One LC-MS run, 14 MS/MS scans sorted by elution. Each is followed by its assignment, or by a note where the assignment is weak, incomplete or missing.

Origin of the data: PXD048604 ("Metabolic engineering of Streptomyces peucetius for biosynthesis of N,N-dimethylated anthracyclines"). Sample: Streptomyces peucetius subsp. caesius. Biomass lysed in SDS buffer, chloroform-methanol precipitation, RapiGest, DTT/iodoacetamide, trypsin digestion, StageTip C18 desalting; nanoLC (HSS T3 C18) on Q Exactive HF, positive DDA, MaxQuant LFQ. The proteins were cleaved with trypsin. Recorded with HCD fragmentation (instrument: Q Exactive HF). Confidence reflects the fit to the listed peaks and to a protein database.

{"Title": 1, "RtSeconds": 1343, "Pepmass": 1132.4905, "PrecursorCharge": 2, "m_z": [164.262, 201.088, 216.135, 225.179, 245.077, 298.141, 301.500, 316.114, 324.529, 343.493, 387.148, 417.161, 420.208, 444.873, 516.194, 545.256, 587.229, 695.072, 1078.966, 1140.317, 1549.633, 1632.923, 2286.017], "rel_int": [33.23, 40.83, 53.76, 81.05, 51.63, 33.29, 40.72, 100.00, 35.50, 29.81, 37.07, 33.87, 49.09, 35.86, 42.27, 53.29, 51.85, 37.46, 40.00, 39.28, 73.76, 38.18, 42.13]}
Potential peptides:
1) DEAAEAKSEEAPAESAEESKDA (0.90)
Annotated peaks: 316.114 -> b3 | 1549.633 -> y15 | 216.135 -> int. KS | 587.229 -> b6 | 245.077 -> b2 | 420.208 -> y4 | 516.194 -> b5 | 201.088 -> int. EA | 1078.966 -> b21-H2O²⁺ | 387.148 -> b4 | 417.161 -> int. SEEA | 298.141 -> int. EAP

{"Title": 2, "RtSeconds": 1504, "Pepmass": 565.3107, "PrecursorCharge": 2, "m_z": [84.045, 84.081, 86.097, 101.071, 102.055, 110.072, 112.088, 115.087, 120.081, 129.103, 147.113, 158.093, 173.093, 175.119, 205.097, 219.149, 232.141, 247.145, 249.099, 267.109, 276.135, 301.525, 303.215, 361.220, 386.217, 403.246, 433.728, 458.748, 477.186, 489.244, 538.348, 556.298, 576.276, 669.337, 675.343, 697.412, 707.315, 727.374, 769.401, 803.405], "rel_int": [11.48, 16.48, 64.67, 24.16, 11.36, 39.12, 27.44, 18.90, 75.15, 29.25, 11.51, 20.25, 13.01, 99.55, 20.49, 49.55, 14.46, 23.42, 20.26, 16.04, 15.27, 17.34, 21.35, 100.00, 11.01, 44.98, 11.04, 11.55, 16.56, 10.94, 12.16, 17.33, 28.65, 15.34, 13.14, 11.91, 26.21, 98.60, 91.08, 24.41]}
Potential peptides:
1) FVRPGPDVSR (0.90)
Annotated peaks: 361.220 -> y3 | 175.119 -> y1 | 727.374 -> y7 | 769.401 -> b7 | 120.081 -> imm. F | 219.149 -> a2 | 403.246 -> b3 | 112.088 -> imm. R-NH3 | 247.145 -> b2 | 158.093 -> y1-NH3 | 433.728 -> y8-NH3²⁺ | 386.217 -> b3-NH3

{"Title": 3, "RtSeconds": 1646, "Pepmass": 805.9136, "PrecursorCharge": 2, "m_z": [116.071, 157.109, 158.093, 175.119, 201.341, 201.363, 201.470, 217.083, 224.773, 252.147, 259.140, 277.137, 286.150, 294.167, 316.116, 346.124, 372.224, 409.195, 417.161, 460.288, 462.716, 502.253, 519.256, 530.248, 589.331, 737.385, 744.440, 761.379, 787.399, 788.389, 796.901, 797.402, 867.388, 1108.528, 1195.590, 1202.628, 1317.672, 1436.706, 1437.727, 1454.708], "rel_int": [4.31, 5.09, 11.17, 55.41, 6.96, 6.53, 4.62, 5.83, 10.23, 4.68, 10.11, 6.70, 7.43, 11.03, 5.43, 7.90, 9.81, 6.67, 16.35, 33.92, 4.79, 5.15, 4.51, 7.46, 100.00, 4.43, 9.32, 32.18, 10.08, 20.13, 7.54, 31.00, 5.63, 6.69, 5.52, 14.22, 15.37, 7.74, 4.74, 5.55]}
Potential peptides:
1) HRDC(cam)AQVGIASIQR (0.99)
Annotated peaks: 175.119 -> y1 | 797.402 -> precursor-NH3²⁺ | 1317.672 -> y12 | 1202.628 -> y11 | 158.093 -> y1-NH3 | 294.167 -> b2 | 744.440 -> y7 | 1436.706 -> b13 | 796.901 -> precursor-H2O²⁺ | 286.150 -> y2-NH3 | 277.137 -> b2-NH3 | 1108.528 -> b10 | 409.195 -> b3 | 867.388 -> b7 | 157.109 -> y1-H2O | 462.716 -> b8²⁺ | 519.256 -> b9²⁺ | 737.385 -> y13²⁺

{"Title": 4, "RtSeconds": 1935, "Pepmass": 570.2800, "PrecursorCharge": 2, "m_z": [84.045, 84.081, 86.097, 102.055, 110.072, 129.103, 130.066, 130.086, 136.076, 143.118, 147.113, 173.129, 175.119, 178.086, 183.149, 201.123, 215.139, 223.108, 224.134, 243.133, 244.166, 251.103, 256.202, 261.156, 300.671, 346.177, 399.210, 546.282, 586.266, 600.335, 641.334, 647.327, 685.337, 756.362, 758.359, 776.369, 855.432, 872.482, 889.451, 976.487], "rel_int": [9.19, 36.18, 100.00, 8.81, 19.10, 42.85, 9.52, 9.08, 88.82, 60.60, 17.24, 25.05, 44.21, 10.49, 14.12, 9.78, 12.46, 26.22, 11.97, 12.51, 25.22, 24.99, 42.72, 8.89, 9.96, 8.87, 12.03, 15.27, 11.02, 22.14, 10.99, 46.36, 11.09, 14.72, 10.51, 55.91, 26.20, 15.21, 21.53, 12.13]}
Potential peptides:
1) YSLETFSHR (0.50)
2) YSIETFSHR (0.50)
I/L variants: identical fragment masses.
Annotated peaks for the first candidate: 86.097 -> imm. L/I | 136.076 -> imm. Y | 776.369 -> y6 | 647.327 -> y5 | 175.119 -> y1 | 223.108 -> a2 | 173.129 -> int. SL-CO | 251.103 -> b2 | 889.451 -> y7 | 110.072 -> imm. H | 546.282 -> y4 | 243.133 -> int. LE | 215.139 -> int. LE-CO | 976.487 -> y8 | 399.210 -> y3 | 758.359 -> y6-H2O | 201.123 -> int. SL | 84.045 -> imm. E-H2O | 346.177 -> b3-H2O | 102.055 -> imm. E

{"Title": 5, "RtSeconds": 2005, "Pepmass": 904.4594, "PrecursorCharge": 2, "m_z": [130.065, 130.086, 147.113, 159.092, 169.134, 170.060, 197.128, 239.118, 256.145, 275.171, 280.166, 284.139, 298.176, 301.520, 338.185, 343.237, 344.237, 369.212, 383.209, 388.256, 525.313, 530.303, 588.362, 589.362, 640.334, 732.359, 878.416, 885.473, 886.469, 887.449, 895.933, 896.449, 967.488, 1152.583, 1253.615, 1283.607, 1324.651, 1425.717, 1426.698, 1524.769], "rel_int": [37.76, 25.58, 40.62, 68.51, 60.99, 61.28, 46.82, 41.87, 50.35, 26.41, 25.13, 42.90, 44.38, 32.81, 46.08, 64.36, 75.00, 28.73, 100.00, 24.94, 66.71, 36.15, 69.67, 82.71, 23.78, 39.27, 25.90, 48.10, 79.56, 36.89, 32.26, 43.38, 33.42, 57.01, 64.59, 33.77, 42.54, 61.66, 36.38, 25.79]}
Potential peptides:
1) WPVTATGQAANADHLQK (0.99)
Annotated peaks: 383.209 -> b3 | 159.092 -> imm. W | 525.313 -> y4 | 1253.615 -> y12 | 1425.717 -> y14 | 169.134 -> int. PV-CO | 1152.583 -> y11 | 256.145 -> a2 | 197.128 -> int. PV | 298.176 -> int. PVT | 896.449 -> y8 | 284.139 -> b2 | 1324.651 -> y13 | 147.113 -> y1 | 1283.607 -> b13 | 967.488 -> y9 | 895.933 -> precursor-NH3²⁺ | 369.212 -> int. PVTA | 275.171 -> y2 | 1524.769 -> y15 | 130.086 -> y1-NH3 | 280.166 -> int. PVT-H2O | 388.256 -> y3 | 640.334 -> y5

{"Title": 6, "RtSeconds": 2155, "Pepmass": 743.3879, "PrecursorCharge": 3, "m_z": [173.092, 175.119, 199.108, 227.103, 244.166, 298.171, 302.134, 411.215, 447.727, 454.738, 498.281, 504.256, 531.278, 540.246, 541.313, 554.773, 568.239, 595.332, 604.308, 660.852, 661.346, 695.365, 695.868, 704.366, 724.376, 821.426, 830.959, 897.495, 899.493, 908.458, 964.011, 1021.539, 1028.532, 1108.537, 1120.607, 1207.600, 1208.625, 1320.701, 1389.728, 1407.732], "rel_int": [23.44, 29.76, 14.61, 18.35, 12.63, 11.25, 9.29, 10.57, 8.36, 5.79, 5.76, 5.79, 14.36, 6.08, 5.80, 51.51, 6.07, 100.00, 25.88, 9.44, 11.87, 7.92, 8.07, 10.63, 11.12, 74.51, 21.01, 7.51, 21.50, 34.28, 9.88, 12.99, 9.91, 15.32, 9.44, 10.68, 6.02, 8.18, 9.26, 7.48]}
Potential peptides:
1) TAEEHGLRVDVLSPEPSVHR (0.99)
Annotated peaks: 595.332 -> y5 | 821.426 -> y7 | 554.773 -> b10²⁺ | 908.458 -> y8 | 175.119 -> y1 | 604.308 -> b11²⁺ | 173.092 -> b2 | 899.493 -> y16²⁺ | 830.959 -> y15²⁺ | 227.103 -> int. PE | 1108.537 -> b10 | 199.108 -> int. PE-CO | 1021.539 -> y9 | 298.171 -> y5²⁺ | 724.376 -> y6 | 1207.600 -> b11 | 704.366 -> b13²⁺ | 411.215 -> y7²⁺ | 1028.532 -> y18²⁺ | 964.011 -> y17²⁺ | 660.852 -> b12²⁺ | 1120.607 -> y10 | 302.134 -> b3 | 1389.728 -> b13-H2O | 447.727 -> b8²⁺ | 1320.701 -> b12 | 695.868 -> b13-H2O²⁺+i | 695.365 -> b13-H2O²⁺ | 1407.732 -> b13 | 568.239 -> b5 | 454.738 -> y8²⁺ | 498.281 -> y4

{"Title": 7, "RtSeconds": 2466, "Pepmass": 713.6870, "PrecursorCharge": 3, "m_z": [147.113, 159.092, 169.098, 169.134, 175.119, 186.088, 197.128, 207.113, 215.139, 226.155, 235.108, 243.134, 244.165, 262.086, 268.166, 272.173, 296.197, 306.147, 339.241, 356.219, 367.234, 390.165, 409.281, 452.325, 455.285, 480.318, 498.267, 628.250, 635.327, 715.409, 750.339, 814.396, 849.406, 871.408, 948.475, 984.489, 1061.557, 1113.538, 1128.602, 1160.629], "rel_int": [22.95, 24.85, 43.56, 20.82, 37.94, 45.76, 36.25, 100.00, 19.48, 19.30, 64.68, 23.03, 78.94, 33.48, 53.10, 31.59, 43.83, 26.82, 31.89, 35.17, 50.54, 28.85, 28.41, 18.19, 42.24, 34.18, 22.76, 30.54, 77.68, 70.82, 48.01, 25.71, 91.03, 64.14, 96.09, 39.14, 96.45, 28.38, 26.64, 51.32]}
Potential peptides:
1) AYAYAVEHGATGIAEPYEVK (0.60)
Annotated peaks: 207.113 -> a2 | 635.327 -> y5 | 235.108 -> b2 | 750.339 -> b7-H2O | 306.147 -> b3 | 147.113 -> y1
Apparently also in the isolation window: APVVLVVDASSQSR (2+, m/z 714.40): 169.098 -> b2 | 175.119 -> y1 | 268.166 -> b3 | 367.234 -> b4 | 480.318 -> b5 | 849.406 -> y8 | 948.475 -> y9 | 1061.557 -> y10 | 1160.629 -> y11

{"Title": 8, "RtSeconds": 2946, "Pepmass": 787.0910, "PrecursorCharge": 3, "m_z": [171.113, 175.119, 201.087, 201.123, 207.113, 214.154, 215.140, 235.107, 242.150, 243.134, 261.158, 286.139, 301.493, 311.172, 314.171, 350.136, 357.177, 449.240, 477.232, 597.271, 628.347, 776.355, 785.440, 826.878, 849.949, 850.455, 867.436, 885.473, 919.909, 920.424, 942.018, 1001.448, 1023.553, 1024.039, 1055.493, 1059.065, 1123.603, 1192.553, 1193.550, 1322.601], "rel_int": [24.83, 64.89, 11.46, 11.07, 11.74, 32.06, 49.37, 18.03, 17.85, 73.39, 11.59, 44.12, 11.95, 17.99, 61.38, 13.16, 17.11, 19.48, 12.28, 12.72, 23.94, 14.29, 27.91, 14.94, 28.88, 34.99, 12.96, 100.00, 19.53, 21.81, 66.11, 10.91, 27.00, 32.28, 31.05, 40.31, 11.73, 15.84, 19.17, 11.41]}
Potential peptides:
1) LEAYIAESTEISPTRPVLVDR (0.90)
Annotated peaks: 885.473 -> y16²⁺ | 243.134 -> b2 | 942.018 -> y17²⁺ | 175.119 -> y1 | 314.171 -> b3 | 215.140 -> a2 | 1059.065 -> y19²⁺ | 850.455 -> y15²⁺+i | 849.949 -> y15²⁺ | 785.440 -> y14²⁺ | 1023.553 -> y18²⁺ | 449.240 -> a4 | 235.107 -> int. AY | 477.232 -> b4 | 207.113 -> int. AY-CO | 1123.603 -> y20²⁺ | 201.087 -> int. EA | 201.123 -> int. IS
Apparently also in the isolation window: AVDAYWTSAAEHGMNASTFTAR (3+, m/z 786.36): 171.113 -> b2 | 286.139 -> b3 | 357.177 -> b4 | 867.436 -> y8 | 1055.493 -> y10 | 1192.553 -> y11

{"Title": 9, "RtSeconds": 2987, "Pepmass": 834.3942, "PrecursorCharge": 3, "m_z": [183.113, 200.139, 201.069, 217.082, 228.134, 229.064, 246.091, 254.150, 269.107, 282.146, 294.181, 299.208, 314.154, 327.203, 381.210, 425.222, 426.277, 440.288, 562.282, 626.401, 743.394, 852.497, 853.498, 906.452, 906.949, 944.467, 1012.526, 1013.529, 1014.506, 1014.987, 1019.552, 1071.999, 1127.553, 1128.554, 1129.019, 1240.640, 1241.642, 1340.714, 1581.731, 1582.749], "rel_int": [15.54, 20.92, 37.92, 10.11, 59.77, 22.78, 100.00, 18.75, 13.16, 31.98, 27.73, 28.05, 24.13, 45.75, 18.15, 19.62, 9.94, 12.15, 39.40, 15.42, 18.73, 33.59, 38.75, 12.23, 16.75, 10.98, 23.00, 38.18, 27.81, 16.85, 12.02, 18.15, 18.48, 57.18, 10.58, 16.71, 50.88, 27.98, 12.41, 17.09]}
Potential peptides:
1) MNLDTDTQYAFTRPVADHMFK (0.90)
Annotated peaks: 246.091 -> b2 | 562.282 -> y4 | 294.181 -> y2 | 229.064 -> b2-NH3 | 425.222 -> y3 | 1071.999 -> y18²⁺ | 906.949 -> y15²⁺+i | 906.452 -> y15²⁺ | 944.467 -> y8
Apparently also in the isolation window: VGAVVLDC(cam)PEPVALAR (2+, m/z 833.46): 228.134 -> b3 | 327.203 -> b4 | 626.401 -> y6 | 852.497 -> y8 | 1012.526 -> y9 | 1127.553 -> y10 | 1240.640 -> y11

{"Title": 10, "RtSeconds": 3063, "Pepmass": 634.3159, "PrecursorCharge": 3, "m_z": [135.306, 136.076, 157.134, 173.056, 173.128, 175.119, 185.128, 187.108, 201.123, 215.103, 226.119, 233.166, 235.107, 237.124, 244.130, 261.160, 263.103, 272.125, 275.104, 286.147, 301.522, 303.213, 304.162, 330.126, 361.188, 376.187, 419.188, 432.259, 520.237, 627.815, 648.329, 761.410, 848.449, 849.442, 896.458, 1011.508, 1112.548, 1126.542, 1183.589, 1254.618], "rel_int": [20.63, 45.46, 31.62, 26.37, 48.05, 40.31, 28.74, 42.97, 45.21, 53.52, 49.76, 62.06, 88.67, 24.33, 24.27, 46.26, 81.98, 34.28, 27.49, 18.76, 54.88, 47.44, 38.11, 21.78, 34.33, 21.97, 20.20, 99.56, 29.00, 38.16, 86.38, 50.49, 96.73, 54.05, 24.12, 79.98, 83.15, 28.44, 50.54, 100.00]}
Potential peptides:
1) GDVDFIAATYSITDERK (0.99)
Annotated peaks: 1254.618 -> y11 | 432.259 -> y3 | 848.449 -> y7 | 235.107 -> int. DF-CO | 648.329 -> y5 | 1112.548 -> y9 | 263.103 -> int. DF | 1011.508 -> y8 | 233.166 -> int. FI-CO | 215.103 -> int. DV | 1183.589 -> y10 | 761.410 -> y6 | 173.128 -> int. SI-CO | 303.213 -> y2 | 261.160 -> int. FI | 136.076 -> imm. Y | 201.123 -> int. SI | 187.108 -> int. DV-CO | 627.815 -> y11²⁺ | 272.125 -> b3 | 157.134 -> int. IA-CO | 185.128 -> int. IA | 173.056 -> b2 | 244.130 -> a3 | 376.187 -> int. DFI | 330.126 -> int. DVD

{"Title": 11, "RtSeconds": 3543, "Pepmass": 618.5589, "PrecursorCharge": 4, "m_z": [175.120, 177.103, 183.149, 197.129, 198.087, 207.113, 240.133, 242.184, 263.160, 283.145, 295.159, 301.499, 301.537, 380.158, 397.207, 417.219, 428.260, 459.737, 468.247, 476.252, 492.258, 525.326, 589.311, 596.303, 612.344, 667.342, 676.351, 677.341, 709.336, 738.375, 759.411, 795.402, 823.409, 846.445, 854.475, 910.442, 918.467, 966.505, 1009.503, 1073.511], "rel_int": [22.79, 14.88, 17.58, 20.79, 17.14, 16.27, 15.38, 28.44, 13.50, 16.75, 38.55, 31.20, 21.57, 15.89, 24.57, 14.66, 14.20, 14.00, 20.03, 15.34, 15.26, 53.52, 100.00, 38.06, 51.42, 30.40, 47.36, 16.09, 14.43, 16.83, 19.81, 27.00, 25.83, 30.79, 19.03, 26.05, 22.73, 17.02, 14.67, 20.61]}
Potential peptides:
1) AAPLGEAGAAQVGSAFYSFSPAM(ox)VR (0.90)
Annotated peaks: 589.311 -> y5 | 612.344 -> y6-CH4SO | 676.351 -> y6 | 295.159 -> y5²⁺ | 846.445 -> y8-CH4SO | 667.342 -> b8 | 910.442 -> y8 | 823.409 -> y7 | 397.207 -> int. PLGE | 175.120 -> y1 | 1073.511 -> y9 | 468.247 -> int. PLGEA | 759.411 -> y7-CH4SO | 738.375 -> b9 | 240.133 -> b3 | 492.258 -> y4 | 1009.503 -> y9-CH4SO | 709.336 -> y13-H2O²⁺ | 428.260 -> y4-CH4SO | 263.160 -> y5-CH4SO²⁺

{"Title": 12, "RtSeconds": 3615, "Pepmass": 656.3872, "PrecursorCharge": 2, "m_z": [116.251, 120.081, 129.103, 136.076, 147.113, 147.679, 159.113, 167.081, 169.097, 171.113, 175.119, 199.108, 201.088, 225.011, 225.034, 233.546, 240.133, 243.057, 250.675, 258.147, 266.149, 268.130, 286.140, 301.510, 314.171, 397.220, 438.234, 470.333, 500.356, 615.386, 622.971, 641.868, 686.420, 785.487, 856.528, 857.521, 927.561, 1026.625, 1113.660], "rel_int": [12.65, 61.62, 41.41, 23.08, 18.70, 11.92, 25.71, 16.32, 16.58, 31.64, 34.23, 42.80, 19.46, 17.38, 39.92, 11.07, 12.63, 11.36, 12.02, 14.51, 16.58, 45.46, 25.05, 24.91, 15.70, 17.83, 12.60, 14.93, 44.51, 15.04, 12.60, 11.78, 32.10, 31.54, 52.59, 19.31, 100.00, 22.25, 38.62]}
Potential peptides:
1) TPSVAAVADVLIR (0.99)
Annotated peaks: 927.561 -> y9 | 856.528 -> y8 | 268.130 -> b3-H2O | 500.356 -> y4 | 199.108 -> b2 | 1113.660 -> y11 | 175.119 -> y1 | 686.420 -> y6 | 171.113 -> a2 | 785.487 -> y7 | 286.140 -> b3 | 1026.625 -> y10 | 615.386 -> y5 | 258.147 -> a3 | 438.234 -> b5-H2O

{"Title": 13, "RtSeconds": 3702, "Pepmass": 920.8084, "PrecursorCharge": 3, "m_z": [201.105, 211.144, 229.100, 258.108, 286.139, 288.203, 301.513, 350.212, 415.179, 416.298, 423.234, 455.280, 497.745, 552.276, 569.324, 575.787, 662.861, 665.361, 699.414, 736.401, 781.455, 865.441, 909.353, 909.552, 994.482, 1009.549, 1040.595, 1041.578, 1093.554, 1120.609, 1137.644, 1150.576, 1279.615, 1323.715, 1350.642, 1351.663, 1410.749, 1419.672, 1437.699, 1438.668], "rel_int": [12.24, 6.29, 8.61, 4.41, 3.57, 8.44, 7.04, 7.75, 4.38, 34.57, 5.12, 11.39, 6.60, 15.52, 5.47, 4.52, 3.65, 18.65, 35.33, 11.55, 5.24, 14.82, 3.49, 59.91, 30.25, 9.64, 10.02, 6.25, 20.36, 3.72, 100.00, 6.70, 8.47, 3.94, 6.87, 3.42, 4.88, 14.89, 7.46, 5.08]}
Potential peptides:
1) TAIHEIAEEVGEASWPMPLPADLRK (0.99)
Annotated peaks: 1137.644 -> y10 | 909.552 -> y8 | 699.414 -> y6 | 416.298 -> y3 | 994.482 -> b9 | 1093.554 -> b10 | 665.361 -> b6 | 552.276 -> b5 | 1419.672 -> b14-H2O | 865.441 -> b8 | 201.105 -> int. PM-CO | 736.401 -> b7 | 455.280 -> y8²⁺ | 1040.595 -> y9 | 229.100 -> int. PM | 1279.615 -> b12 | 350.212 -> y6²⁺ | 1437.699 -> b14 | 1350.642 -> b13 | 1150.576 -> b11 | 497.745 -> b9²⁺ | 211.144 -> int. PL | 569.324 -> y10²⁺ | 423.234 -> b4 | 1410.749 -> y12 | 575.787 -> b11²⁺ | 258.108 -> int. GEA | 415.179 -> int. WPM | 1323.715 -> y11 | 1120.609 -> y10-NH3 | 286.139 -> int. EVG

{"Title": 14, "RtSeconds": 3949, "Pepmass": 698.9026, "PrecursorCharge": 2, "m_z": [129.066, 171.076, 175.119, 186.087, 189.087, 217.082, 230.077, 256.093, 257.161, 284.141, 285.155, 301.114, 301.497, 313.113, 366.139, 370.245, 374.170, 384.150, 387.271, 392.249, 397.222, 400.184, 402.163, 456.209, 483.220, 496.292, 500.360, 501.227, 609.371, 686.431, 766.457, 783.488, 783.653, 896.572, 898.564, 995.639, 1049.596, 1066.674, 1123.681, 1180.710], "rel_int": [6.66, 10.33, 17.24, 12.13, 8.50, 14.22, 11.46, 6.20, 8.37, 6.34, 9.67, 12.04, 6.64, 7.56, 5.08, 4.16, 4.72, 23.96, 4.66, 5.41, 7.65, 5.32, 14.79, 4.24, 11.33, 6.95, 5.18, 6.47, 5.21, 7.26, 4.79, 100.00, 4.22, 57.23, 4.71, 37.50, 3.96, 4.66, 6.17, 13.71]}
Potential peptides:
1) TDGGAVLPWLVIR (0.99)
Annotated peaks: 783.488 -> y6 | 896.572 -> y7 | 995.639 -> y8 | 384.150 -> b5-H2O | 175.119 -> y1 | 402.163 -> b5 | 217.082 -> b2 | 1180.710 -> y11 | 186.087 -> int. GGA | 301.114 -> int. DGGA | 230.077 -> int. DGG | 483.220 -> b6-H2O | 285.155 -> int. GGAV | 189.087 -> a2 | 397.222 -> int. LPW | 313.113 -> b4-H2O | 686.431 -> y5 | 496.292 -> int. VLPW | 129.066 -> int. GA | 501.227 -> b6 | 284.141 -> int. PW | 256.093 -> b3-H2O | 1123.681 -> y10 | 392.249 -> y6²⁺ | 609.371 -> int. PWLVI | 500.360 -> y4 | 766.457 -> y6-NH3 | 387.271 -> y3 | 1066.674 -> y9 | 370.245 -> y3-NH3